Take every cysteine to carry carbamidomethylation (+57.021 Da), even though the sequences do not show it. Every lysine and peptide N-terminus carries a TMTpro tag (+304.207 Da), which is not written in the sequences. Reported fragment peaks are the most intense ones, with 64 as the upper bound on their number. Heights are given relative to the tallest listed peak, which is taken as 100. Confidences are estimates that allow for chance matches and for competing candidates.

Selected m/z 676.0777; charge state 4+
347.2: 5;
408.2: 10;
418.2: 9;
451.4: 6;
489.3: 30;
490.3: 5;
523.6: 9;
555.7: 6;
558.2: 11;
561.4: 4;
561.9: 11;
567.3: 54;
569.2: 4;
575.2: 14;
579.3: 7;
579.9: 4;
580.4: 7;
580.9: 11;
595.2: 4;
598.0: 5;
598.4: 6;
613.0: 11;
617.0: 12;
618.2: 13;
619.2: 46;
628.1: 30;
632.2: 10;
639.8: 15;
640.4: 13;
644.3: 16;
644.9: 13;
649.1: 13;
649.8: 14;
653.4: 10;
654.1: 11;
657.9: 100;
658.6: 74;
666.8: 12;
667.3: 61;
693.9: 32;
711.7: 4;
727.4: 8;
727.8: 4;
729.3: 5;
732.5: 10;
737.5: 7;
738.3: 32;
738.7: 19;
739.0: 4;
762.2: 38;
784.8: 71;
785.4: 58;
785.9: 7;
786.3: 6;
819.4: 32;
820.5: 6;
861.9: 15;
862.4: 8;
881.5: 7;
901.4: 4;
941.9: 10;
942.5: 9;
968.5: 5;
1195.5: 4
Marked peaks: y3 +ATR (347.2), y4 +A (418.2), y5 +A (489.3), y6 +E (618.2), y8 +SG (762.2), y9 +G (819.4), y12²⁺ +PGC (567.3), b11²⁺ (727.4), b12²⁺ +D (784.8), b12³⁺ (523.6), b14²⁺ +PG (861.9), b14³⁺ (575.2), b15²⁺ +C (941.9), b19³⁺ (738.3), y12-H2O²⁺ (558.2), b6-H2O (881.5), y9 iso1 (820.5)
Match: THVVGTHTQSTDPGCGSGEAAATR, probability 99%
PTMs: only the fixed ones; Molecular formula: C103[13C]7H178N34[15N]2O41S; Calculated mass: 2700.2846 Da; Error: -1.1 ppm; Explained intensity: 33%; Bonds covered: 9 of 23; Protein: Sphingomyelinase C (KY5_6249, A0A291QIB5); Protein positions: 177-200; Taxon: Streptomyces formicae; Measured neutral mass: 2700.282 Da; Order not shown by the fragments: T1-T11, P13-G14, S17-G18, A22-R24

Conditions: Source organism: Streptomyces formicae. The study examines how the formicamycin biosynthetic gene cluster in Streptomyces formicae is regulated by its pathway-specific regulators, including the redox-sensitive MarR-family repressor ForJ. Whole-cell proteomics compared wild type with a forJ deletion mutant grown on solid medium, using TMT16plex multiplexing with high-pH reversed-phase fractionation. Conditions of this sample: material: whole-cell biomass; medium: SFM agar; time: 5 days growth. For digestion, trypsin was used. Mass spectrometer: Orbitrap Eclipse. Fragmentation method: CID. Fragment masses are of low resolution, good to about 0.5 m/z.